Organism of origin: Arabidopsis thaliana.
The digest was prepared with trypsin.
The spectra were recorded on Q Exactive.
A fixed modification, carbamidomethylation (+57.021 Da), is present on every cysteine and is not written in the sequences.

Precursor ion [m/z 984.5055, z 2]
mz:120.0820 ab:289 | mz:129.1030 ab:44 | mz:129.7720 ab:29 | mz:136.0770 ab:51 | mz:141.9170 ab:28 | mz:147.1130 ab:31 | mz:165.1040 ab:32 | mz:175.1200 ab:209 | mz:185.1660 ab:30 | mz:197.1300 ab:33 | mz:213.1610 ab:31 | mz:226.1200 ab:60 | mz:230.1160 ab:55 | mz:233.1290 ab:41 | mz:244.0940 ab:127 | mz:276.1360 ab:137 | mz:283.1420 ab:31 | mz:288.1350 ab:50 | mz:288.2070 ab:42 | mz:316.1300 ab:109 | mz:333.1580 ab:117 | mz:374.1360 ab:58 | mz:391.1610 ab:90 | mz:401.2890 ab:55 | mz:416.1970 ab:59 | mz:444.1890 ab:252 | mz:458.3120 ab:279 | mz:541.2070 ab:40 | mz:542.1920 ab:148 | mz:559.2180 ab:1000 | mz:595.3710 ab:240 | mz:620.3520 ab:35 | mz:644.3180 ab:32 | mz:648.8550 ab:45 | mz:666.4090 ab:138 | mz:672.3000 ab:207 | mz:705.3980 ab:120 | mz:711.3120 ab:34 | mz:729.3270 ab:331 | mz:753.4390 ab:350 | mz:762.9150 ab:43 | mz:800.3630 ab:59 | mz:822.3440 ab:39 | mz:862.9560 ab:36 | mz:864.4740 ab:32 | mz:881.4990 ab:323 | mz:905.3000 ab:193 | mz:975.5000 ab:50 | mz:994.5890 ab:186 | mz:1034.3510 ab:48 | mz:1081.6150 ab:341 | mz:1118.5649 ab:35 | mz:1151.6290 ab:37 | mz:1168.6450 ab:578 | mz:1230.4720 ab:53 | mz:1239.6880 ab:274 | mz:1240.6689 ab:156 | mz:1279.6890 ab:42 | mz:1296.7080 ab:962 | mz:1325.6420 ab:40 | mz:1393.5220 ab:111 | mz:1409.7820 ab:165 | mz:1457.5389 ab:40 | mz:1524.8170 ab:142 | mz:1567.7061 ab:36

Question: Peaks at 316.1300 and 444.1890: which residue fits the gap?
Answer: The difference is 128.0590, which corresponds to glutamine (Q), residue mass 128.0586.

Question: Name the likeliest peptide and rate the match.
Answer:
#1 (pyro)-QGFQDLGASSLQSAHGLLR (0.99)

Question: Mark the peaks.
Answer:
- immonium F, 120.0820
- y1, 175.1200
- int(QD), 244.0940
- int(FQ), 276.1360
- a3, 288.1350
- y2, 288.2070
- b3, 316.1300
- int(GFQ), 333.1580
- int(FQD), 391.1610
- y3, 401.2890
- a4, 416.1970
- b4, 444.1890
- y4, 458.3120
- b5-H2O, 541.2070
- b5-NH3, 542.1920
- b5, 559.2180
- y5, 595.3710
- y12(2+), 620.3520
- y13(2+), 648.8550
- y6, 666.4090
- b6, 672.3000
- y14(2+), 705.3980
- b7-H2O, 711.3120
- b7, 729.3270
- y7, 753.4390
- y15(2+), 762.9150
- b8, 800.3630
- y8-NH3, 864.4740
- y8, 881.4990
- parent-H2O(2+), 975.5000
- y9, 994.5890
- y10, 1081.6150
- y11-NH3, 1151.6290
- y11, 1168.6450
- y12, 1239.6880
- y13-NH3, 1279.6890
- y13, 1296.7080
- y14, 1409.7820
- y15, 1524.8170
- b16, 1567.7061

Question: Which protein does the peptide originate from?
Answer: Inosine-5'-monophosphate dehydrogenase 1 (IMPDH, P47996), residues 455 to 473; number of other genes with the same peptide: 3.